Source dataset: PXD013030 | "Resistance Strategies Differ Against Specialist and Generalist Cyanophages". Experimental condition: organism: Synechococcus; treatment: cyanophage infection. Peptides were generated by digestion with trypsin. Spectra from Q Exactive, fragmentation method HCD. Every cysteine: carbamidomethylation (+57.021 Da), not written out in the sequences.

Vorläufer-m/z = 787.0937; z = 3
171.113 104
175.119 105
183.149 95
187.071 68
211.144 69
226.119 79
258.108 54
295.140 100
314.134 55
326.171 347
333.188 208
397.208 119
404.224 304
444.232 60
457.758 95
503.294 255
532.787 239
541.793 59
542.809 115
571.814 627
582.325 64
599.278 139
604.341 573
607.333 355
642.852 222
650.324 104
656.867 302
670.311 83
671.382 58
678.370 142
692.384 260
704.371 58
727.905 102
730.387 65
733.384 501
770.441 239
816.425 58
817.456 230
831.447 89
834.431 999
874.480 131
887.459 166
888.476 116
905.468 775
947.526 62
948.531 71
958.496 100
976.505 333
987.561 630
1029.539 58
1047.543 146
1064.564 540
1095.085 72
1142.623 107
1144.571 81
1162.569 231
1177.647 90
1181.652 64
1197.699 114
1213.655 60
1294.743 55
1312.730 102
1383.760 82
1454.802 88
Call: VAPALLHGDLPIDAAATETVASAR
Estimated probability: 0.98
Mods: none; Elemental formula: C103H171N29O34; Precursor error: +2.1 ppm; Explained intensity: 65%; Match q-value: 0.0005; Observed mass: 2358.259 Da; Residues the ladder does not order: V1-A2, P3-D9, S22-A23
Assignments:
| m/z | ion |
|---|---|
| 175.119 | y(1) |
| 333.188 | y(3) |
| 404.224 | y(4) |
| 503.294 | y(5) |
| 604.341 | y(6) |
| 733.384 | y(7) |
| 834.431 | y(8) |
| 905.468 | y(9) |
| 976.505 | y(10) |
| 1047.543 | y(11) |
| 1162.569 | y(12) |
| 1095.085 | y(22)²⁺ |
| 730.387 | y(22)³⁺ |
| 171.113 | b(2) |
| 874.480 | b(9) |
| 987.561 | b(10) |
| 542.809 | b(11)²⁺ |
| 1197.699 | b(12) |
| 1312.730 | b(13) |
| 656.867 | b(13)²⁺ |
| 1383.760 | b(14) |
| 692.384 | b(14)²⁺ |
| 1454.802 | b(15) |
| 727.905 | b(15)²⁺ |
| 816.425 | y(8)-H2O |
| 887.459 | y(9)-H2O |
| 444.232 | y(9)-H2O²⁺ |
| 958.496 | y(10)-H2O |
| 1029.539 | y(11)-H2O |
| 183.149 | internal LP-CO |
| 187.071 | internal DA |
| 211.144 | internal LP |
| 258.108 | internal DAA |
| 326.171 | internal DLP |
| 397.208 | internal PIDA |